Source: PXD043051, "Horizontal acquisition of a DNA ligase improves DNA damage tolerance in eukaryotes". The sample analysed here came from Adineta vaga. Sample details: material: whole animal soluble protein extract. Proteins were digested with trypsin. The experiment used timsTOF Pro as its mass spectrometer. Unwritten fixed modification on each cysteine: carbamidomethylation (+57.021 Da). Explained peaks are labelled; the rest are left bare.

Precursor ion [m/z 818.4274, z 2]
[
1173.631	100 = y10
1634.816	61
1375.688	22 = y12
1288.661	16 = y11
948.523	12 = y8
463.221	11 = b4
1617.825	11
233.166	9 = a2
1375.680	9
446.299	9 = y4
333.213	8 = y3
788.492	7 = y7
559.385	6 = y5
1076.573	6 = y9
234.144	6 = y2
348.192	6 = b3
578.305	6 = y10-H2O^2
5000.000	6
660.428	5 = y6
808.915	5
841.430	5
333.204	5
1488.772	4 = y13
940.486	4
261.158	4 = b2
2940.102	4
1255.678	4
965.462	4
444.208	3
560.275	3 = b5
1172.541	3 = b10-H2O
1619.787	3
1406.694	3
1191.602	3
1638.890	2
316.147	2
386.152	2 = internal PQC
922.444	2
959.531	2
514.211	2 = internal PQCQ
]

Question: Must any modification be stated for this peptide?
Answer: The answer is no.

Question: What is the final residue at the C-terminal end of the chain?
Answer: Lysine (K)

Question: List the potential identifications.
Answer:
  FISDPQCQTLLVSK | 99%

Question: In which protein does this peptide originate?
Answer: Dynein heavy chain, cytoplasmic (EDS130_LOCUS21755, A0A814RNX3, Adineta ricciae), residues 71 to 84 (other genes whose proteins hold it: 7).

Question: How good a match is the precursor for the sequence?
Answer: Expected m/z 818.4242; deviation +3.9 ppm.